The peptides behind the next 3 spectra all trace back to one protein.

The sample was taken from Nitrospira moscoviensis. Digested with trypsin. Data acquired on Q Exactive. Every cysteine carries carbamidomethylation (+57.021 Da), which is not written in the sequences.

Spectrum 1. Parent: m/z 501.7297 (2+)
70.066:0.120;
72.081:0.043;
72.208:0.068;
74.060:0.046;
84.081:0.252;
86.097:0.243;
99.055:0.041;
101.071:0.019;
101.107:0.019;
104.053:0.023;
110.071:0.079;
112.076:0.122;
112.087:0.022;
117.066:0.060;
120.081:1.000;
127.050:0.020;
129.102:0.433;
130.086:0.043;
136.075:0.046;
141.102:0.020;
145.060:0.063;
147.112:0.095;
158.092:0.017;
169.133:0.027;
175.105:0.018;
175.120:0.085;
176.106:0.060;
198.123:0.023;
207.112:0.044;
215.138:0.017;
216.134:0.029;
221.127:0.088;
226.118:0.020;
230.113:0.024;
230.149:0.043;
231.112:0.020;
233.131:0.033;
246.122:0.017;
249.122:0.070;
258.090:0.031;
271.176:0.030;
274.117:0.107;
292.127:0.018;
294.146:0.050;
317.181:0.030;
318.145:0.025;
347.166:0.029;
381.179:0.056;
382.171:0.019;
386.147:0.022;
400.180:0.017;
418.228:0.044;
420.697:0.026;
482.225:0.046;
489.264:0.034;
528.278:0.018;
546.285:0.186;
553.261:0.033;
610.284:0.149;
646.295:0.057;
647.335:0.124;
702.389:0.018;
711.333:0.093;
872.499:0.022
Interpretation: GSFTGATSM[Oxidation]K 0.99
Labelled peaks: 120.081 [immonium F] | 129.102 [y1-H2O] | 84.081 [immonium K-NH3] | 546.285 [y6-CH4SO] | 610.284 [y6] | 647.335 [y7-CH4SO] | 274.117 [b3-H2O] | 147.112 [y1] | 711.333 [y7] | 145.060 [b2] | 117.066 [a2] | 381.179 [y3] | 294.146 [y2] | 74.060 [immonium T] | 482.225 [y4] | 418.228 [y4-CH4SO] | 130.086 [y1-NH3] | 230.149 [y2-CH4SO] | 489.264 [y5-CH4SO] | 553.261 [y5] | 317.181 [y3-CH4SO] | 347.166 [y7-H2O²⁺] | 420.697 [y8-H2O²⁺] | 230.113 [internal-TGA] | 104.053 [immonium M] | 127.050 [b2-H2O] | 101.107 [immonium K] | 292.127 [b3]

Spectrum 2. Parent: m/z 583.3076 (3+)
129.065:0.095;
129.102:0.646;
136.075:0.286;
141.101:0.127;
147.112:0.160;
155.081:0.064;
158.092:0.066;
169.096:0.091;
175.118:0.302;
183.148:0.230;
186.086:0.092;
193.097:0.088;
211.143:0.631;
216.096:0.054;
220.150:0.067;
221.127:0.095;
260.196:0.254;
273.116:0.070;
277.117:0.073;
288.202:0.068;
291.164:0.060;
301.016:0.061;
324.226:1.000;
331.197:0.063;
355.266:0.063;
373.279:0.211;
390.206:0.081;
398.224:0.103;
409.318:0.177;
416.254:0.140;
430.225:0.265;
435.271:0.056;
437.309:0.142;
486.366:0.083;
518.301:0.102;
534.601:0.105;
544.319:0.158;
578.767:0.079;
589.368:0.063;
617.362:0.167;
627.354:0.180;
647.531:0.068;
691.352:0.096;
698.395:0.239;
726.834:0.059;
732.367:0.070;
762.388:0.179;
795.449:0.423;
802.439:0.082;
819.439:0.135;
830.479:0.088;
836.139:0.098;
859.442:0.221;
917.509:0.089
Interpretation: KFELVGQSPAM[Oxidation]QQLR 0.99
Labelled peaks: 795.449 [y7-CH4SO] | 175.118 [y1] | 430.225 [y7²⁺] | 698.395 [y6-CH4SO] | 859.442 [y7] | 627.354 [y5-CH4SO] | 762.388 [y6] | 617.362 [b5] | 544.319 [y4] | 398.224 [y7-CH4SO²⁺] | 518.301 [b4] | 691.352 [y5] | 802.439 [b7] | 273.116 [internal-GQS] | 288.202 [y2] | 158.092 [y1-NH3] | 589.368 [a5]

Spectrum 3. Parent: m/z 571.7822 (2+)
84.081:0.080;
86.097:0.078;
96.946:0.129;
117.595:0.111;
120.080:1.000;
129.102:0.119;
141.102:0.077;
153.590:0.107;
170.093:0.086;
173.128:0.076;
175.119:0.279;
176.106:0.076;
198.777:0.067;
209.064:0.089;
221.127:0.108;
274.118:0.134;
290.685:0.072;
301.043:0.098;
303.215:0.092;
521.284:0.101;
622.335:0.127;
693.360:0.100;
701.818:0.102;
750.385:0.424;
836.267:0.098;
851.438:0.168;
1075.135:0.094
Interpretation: GSFTGATSMKR 0.99
Labelled peaks: 120.080 [immonium F] | 750.385 [y7] | 175.119 [y1] | 851.438 [y8] | 274.118 [b3-H2O] | 622.335 [y5] | 521.284 [y4] | 693.360 [y6] | 303.215 [y2] | 84.081 [immonium K-NH3]

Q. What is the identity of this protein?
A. Nitrogen assimilation regulatory protein NtrX (ntrX, A0A0K2G9K9).

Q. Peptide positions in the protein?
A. KFELVGQSPAMQQLR (137-151), GSFTGATSMK (215-224), GSFTGATSMKR (215-225).

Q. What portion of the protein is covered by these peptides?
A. Out of 464 residues, 26; that is 6%.